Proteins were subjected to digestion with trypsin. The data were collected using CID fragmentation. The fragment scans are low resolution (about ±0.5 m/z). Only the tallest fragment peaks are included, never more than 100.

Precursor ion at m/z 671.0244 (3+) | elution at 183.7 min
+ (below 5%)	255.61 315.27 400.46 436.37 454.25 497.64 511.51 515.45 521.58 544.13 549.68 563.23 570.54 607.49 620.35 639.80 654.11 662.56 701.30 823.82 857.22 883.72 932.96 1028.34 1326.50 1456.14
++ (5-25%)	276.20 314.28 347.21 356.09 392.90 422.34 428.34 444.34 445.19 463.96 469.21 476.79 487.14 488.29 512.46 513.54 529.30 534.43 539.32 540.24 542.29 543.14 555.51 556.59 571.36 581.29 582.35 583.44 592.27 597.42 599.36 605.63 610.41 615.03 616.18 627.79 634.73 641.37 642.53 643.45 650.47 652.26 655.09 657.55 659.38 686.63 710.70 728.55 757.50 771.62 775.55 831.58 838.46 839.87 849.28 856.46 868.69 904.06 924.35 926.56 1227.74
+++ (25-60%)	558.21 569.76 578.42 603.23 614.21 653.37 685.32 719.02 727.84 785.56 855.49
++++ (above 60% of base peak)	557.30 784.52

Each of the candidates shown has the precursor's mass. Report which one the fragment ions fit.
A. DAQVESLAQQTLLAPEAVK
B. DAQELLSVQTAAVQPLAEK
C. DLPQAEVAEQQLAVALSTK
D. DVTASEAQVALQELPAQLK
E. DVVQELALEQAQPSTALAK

Option B, DAQELLSVQTAAVQPLAEK. Matched b and y fragment ions: 7 for A, 19 for B, 2 for C, 7 for D and 5 for E.

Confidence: 99%
Annotated peaks: b5 or y5 = 557.30; y7 = 784.52; y8 = 855.49; y11^2 = 578.42; b14^2 or y14^2 = 727.84; y6 = 685.32; b6-NH3 = 653.37; b14-H2O^2 or y14-H2O^2 = 719.02; b12^2 = 614.21; y7 isotope = 785.56; b8-H2O or y8-NH3 = 838.46; b5-NH3 or y5-NH3 = 540.24; y15-H2O^2 = 775.55; b17^2 = 868.69; y8^2 = 428.34; b7 = 757.50; y9 = 926.56; b13-H2O^2 = 655.09; b12-H2O^2 = 605.63; y16^2 = 849.28; y12^2 = 627.79; b10^2 = 543.14; b4 = 444.34; y7^2 = 392.90; b12 = 1227.74; y3 = 347.21; a5 = 529.30; y9^2 = 463.96; y2 = 276.20